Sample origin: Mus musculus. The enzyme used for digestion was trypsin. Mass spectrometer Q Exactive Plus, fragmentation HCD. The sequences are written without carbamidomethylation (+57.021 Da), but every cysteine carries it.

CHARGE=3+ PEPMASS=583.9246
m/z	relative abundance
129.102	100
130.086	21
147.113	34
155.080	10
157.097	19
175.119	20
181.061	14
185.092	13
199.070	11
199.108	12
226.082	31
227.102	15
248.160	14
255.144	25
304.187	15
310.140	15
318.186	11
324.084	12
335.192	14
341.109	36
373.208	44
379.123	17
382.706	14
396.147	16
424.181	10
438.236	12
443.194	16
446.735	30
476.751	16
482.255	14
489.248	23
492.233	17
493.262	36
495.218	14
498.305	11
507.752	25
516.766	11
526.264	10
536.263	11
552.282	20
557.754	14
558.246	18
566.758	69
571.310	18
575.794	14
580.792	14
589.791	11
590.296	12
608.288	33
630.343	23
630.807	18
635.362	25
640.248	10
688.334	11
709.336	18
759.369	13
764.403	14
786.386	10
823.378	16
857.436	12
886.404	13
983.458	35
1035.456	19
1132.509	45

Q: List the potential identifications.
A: ENDMKPPDNTDSASTK (very high)

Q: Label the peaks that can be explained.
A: 147.113 y1 | 248.160 y2 | 335.192 y3 | 493.262 y5 | 608.288 y6 | 709.336 y7 | 823.378 y8 | 1035.456 y10 | 1132.509 y11 | 566.758 y11(2+) | 630.807 y12(2+) | 129.102 y1-18 | 130.086 y1-17 | 557.754 y11-18(2+) | 558.246 y11-17(2+) | 226.082 b2-18 | 341.109 b3-18 | 310.140 internal PPD | 424.181 internal PPDN | 438.236 internal KPPD

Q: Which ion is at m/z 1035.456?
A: The ion observed at m/z 1035.456 is y10. It represents the last 10 residues (PDNTDSASTK), charge 1+.

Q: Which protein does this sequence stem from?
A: G protein-regulated inducer of neurite outgrowth 1 (Gprin1, Q3UNH4), residues 230 to 245.